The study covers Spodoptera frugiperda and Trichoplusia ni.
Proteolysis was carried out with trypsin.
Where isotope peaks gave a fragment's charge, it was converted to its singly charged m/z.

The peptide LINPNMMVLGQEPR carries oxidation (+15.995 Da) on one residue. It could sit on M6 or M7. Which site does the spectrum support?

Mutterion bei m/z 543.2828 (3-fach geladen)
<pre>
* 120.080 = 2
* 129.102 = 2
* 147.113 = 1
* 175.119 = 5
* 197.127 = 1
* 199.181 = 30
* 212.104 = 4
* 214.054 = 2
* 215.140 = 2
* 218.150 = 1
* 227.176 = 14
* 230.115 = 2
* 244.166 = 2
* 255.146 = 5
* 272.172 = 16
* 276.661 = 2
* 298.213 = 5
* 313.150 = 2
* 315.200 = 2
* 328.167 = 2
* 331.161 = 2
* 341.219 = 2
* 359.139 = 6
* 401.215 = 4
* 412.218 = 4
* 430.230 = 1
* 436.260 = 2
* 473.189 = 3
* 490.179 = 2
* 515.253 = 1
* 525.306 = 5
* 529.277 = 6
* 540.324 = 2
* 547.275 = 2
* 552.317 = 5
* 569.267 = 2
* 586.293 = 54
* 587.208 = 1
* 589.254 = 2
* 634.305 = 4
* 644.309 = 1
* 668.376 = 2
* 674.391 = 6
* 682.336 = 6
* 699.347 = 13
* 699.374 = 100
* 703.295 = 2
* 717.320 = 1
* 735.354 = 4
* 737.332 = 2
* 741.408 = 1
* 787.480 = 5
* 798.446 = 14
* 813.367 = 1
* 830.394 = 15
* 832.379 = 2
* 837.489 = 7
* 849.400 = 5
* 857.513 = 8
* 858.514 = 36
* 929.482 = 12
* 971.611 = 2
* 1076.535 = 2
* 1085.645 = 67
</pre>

Localized to M6: LINPNM[Oxidation]MVLGQEPR. A fit to b6 at 699.347 and y8 at 929.482 is obtained with M6 and not with M7.

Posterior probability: 99%
Matched peaks: 699.37 (y6) | 586.29 (y5) | 199.18 (a2) | 272.17 (y2) | 830.39 (b7) | 798.45 (y7) | 227.18 (b2) | 699.35 (b6) | 929.48 (y8) | 529.28 (y4) | 359.14 (int PNM[Oxidation]) | 682.34 (b6-NH3) | 552.32 (b5) | 175.12 (y1) | 255.15 (y2-NH3) | 212.10 (int NP) | 401.22 (y3) | 341.22 (b3) | 490.18 (int PNM[Oxidation]M) | 1076.54 (y9) | 569.27 (y5-NH3) | 644.31 (y11 2+) | 813.37 (b7-NH3)